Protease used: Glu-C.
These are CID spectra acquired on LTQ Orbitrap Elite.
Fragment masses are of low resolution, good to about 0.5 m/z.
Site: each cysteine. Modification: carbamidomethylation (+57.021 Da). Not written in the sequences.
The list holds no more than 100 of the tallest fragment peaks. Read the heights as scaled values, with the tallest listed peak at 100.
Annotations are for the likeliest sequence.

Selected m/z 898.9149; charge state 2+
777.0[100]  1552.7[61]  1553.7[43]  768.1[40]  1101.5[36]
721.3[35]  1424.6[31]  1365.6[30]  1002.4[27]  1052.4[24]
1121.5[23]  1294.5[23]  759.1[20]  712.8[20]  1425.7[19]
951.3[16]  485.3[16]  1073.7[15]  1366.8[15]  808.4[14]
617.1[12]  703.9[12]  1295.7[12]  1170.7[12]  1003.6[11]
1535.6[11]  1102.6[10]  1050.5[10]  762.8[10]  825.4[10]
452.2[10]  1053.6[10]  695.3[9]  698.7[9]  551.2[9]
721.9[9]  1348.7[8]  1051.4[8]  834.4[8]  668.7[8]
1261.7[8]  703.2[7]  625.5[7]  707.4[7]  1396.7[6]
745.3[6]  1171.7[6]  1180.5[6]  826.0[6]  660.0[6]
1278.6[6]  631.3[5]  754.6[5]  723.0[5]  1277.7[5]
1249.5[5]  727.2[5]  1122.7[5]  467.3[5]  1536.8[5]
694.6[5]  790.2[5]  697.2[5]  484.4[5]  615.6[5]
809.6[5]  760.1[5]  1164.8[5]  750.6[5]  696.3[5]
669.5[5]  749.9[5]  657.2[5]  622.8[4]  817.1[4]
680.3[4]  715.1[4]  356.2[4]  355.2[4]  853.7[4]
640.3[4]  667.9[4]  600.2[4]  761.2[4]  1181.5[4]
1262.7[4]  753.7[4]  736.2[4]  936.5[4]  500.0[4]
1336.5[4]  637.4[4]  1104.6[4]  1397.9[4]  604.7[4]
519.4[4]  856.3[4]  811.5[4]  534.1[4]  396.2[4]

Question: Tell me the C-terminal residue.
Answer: Residue: glutamate (E).

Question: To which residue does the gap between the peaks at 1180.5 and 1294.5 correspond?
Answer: The residue mass of asparagine (N) is 114.0, which matches the gap of 114.0.

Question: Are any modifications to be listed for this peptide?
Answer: Reportable modification: yes; acetylation on the N-terminus.

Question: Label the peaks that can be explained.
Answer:
| m/z | ion |
|---|---|
| 551.2 | b10++ |
| 600.2 | b6-NH3 |
| 617.1 | b6 |
| 712.8 | b12++ |
| 727.2 | b7-H2O |
| 745.3 | b7 |
| 777.0 | b13++ |
| 825.4 | b14++ or y14-H2O++ |
| 834.4 | y14++ |
| 951.3 | y7 |
| 1002.4 | b9 |
| 1003.6 | b9 isotope |
| 1052.4 | y8 |
| 1101.5 | b10 |
| 1102.6 | b10 isotope |
| 1180.5 | y9 |
| 1181.5 | y9 isotope |
| 1294.5 | y10 |
| 1295.7 | y10 isotope |
| 1365.6 | y11 |
| 1366.8 | y11 isotope |
| 1424.6 | b12 |
| 1425.7 | b12 isotope |
| 1535.6 | b13-NH3 |
| 1536.8 | b13-NH3 isotope |
| 1552.7 | b13 |
| 1553.7 | b13 isotope |

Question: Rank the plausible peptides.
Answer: (+42.01)-SSSKANQTRVCYQPE
How sure: confident, 99%

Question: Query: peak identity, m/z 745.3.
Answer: m/z 745.3 is identified as b7, representing the first 7 residues (SSSKANQ), charge 1+.

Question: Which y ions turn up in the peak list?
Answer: y7, y8, y9, y10, y11 and y14.

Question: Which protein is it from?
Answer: SDO1-like protein C21C3.19 (SPBC21C3.19, Q9P7K6), residues 2 to 16.

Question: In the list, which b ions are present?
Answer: b6, b7, b9, b10, b12 and b13.